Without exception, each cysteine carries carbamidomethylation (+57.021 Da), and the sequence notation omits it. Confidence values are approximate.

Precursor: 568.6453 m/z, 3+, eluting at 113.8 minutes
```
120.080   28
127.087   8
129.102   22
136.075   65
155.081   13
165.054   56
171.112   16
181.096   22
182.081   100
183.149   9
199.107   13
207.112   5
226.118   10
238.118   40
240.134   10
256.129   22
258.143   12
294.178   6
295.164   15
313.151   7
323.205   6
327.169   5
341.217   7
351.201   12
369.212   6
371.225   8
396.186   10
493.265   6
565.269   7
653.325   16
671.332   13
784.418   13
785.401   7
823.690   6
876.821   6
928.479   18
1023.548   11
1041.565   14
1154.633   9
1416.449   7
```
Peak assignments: 182.081 [y1], 295.164 [y2], 493.265 [y4], 258.143 [b2], 671.332 [b6], 784.418 [b7], 928.479 [b9], 1041.565 [b10], 1154.633 [b11], 240.134 [b2-18], 653.325 [b6-18], 327.169 [b6-18^2], 1023.548 [b10-18], 127.087 [int GP-28], 155.081 [int GP], 171.112 [int GL], 181.096 [int PT-18], 199.107 [int PT], 226.118 [int PQ], 238.118 [int GPT-18], 256.129 [int GPT], 313.151 [int PQS], 341.217 [int GLLG], 369.212 [int LGPT], 371.225 [int ISGL], 136.075 [immonium Y]
Proposed sequence: EKPQSTISGLLGPTLY, 0.99
Chemical formula: C77H126N18O25 | Calculated monoisotopic mass: 1702.9142 Da | Precursor mass error: -0.0 ppm | Cleavages seen: 9 of 15 | Protein's organism: Homo sapiens | Neutral mass: 1702.914 Da | Residues whose order the peaks leave open: E1-K2, P3-T6, S8-G9, P13-T14

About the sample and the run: The origin of the sample is Homo sapiens. Recorded for this sample: material: L-PRF conditioned medium; extract: conditioned medium, 3 kDa ultrafiltration. Digested with trypsin. Instrument: LTQ Orbitrap Elite; fragmentation: HCD.